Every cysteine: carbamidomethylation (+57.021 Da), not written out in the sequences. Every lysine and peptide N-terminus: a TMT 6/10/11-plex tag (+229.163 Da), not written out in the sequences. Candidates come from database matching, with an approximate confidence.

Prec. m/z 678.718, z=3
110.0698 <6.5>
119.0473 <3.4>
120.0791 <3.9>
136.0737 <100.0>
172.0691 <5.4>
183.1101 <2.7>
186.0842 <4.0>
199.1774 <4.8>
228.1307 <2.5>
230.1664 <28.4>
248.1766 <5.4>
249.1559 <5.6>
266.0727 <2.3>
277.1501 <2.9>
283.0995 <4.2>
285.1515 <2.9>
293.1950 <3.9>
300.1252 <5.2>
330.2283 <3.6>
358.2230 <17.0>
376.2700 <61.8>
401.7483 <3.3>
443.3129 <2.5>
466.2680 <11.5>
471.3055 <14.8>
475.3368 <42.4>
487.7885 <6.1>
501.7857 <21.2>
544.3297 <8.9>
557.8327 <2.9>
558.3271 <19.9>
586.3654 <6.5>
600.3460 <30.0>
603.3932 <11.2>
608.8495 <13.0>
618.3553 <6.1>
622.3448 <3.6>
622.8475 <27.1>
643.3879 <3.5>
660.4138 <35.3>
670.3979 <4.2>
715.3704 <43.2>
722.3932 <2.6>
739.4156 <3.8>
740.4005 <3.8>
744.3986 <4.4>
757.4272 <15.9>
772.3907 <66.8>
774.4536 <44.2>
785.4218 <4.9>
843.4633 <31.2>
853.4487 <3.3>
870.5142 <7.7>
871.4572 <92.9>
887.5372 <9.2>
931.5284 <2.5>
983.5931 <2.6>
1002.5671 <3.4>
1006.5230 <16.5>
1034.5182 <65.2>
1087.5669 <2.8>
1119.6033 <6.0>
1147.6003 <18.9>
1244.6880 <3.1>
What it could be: {"QIEN(deam)GVYLINGQVK": "99%"}
Modifications: deamidation on N4; Bond coverage: 13 of 13; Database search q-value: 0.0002; Source protein: Protein odr-4 homolog (Odr4, Q4PJX1); Protein positions: 214-227; Organism: Mus musculus; Measured neutral mass: 2033.132 Da; Residues whose order the peaks leave open: none
Fragment matches:
* 376.2700 = y(1)
* 475.3368 = y(2)
* 603.3932 = y(3)
* 660.4138 = y(4)
* 774.4536 = y(5)
* 887.5372 = y(6)
* 358.2230 = b(1)
* 471.3055 = b(2)
* 600.3460 = b(3)
* 715.3704 = b(4)
* 772.3907 = b(5)
* 871.4572 = b(6)
* 1034.5182 = b(7)
* 1147.6003 = b(8)
* 586.3654 = y(3)-NH3
* 643.3879 = y(4)-NH3
* 757.4272 = y(5)-NH3
* 870.5142 = y(6)-NH3
* 983.5931 = y(7)-NH3
* 853.4487 = b(6)-H2O
* 330.2283 = a(1)
* 443.3129 = a(2)
* 744.3986 = a(5)
* 843.4633 = a(6)
* 1006.5230 = a(7)
* 1119.6033 = a(8)
* 172.0691 = internal-NG
* 186.0842 = internal-GQ
* 228.1307 = internal-IN
* 249.1559 = internal-YL-CO
* 277.1501 = internal-YL
* 285.1515 = internal-ING
* 300.1252 = internal-NGQ
* 136.0737 = imm Y
* 230.1664 = cleaved tag

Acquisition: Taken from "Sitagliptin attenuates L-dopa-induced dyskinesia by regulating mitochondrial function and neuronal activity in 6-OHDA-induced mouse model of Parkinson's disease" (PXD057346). Sampled organism(s): Mus musculus. Experimental condition: run type: fraction series; material: striatum; mixed conditions: vehicle + L-dopa and sitagliptin + L-dopa; fraction: fraction 01. For digestion, trypsin was used. MS2 spectra: HCD, acquired on Orbitrap Exploris 240.